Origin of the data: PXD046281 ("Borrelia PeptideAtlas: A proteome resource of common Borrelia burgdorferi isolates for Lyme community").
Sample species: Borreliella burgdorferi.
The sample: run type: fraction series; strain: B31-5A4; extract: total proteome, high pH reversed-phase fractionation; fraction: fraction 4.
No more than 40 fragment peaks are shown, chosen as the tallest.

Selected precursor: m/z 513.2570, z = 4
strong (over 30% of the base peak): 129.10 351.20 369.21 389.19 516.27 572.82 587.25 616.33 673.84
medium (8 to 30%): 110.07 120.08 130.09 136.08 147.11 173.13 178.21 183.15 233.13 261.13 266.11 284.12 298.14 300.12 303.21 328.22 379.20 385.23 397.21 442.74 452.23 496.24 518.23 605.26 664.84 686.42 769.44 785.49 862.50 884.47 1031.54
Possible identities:
1. M[Oxidation]LQESVDSLFDNSHKRK (0.99)
Mods: oxidation on M1
Chemical formula: C86H140N26O30S
Mass error: +1.9 ppm
Observed mass: 2048.999 Da
Fragment assignments:
| m/z | ion |
|---|---|
| 110.07 | Imm-H |
| 120.08 | Imm-F |
| 129.10 | y(1)-H2O |
| 130.09 | y(1)-NH3 |
| 147.11 | y(1) |
| 233.13 | a(2) |
| 261.13 | b(2) |
| 303.21 | y(2) |
| 385.23 | y(6)++ |
| 389.19 | b(3) |
| 442.74 | y(7)++ |
| 516.27 | y(8)++ |
| 518.23 | b(4) |
| 572.82 | y(9)++ |
| 587.25 | b(5)-H2O |
| 605.26 | b(5) |
| 616.33 | y(10)++ |
| 664.84 | y(11)-H2O++ |
| 673.84 | y(11)++ |
| 769.44 | y(6) |
| 884.47 | y(7) |
| 1031.54 | y(8) |